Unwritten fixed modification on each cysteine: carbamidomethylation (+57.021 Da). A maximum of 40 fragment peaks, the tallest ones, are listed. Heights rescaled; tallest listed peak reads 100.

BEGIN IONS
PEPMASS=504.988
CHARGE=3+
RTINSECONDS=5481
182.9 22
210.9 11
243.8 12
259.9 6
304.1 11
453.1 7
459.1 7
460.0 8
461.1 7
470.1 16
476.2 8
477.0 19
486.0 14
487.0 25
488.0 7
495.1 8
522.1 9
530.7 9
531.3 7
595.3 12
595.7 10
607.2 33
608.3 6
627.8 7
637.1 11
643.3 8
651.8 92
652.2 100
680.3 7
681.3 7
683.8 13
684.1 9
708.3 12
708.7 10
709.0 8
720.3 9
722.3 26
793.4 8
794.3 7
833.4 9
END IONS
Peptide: PILEINLLHPLIK [firm, 99%]
Modified residues: none | Chemical formula: C73H125N17O17 | Share of listed intensity explained: 47% | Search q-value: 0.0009 | Measured neutral mass: 1511.942 Da | Stretches of unproven order: I5-N6, P10-L11
Ion assignments: 182.9 -> a2 | 210.9 -> b2 | 259.9 -> y2 | 304.1 -> y5^2+ | 470.1 -> y4 | 530.7 -> y9^2+ | 595.3 -> y10^2+ | 607.2 -> y5 | 608.3 -> y5 isotope | 627.8 -> b11^2+ | 652.2 -> y11^2+ | 680.3 -> b6 | 683.8 -> b12^2+ | 708.3 -> y12^2+ | 720.3 -> y6 | 793.4 -> b7 | 833.4 -> y7

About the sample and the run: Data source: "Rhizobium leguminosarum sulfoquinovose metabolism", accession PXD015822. The sample derives from Rhizobium cf. leguminosarum. Experimental condition: material: whole cell lysate; treatment: sulfoquinovose. Cleaved with trypsin. Note that the data were acquired on LTQ Orbitrap Elite with CID fragmentation. The fragment scans are low resolution (about ±0.5 m/z).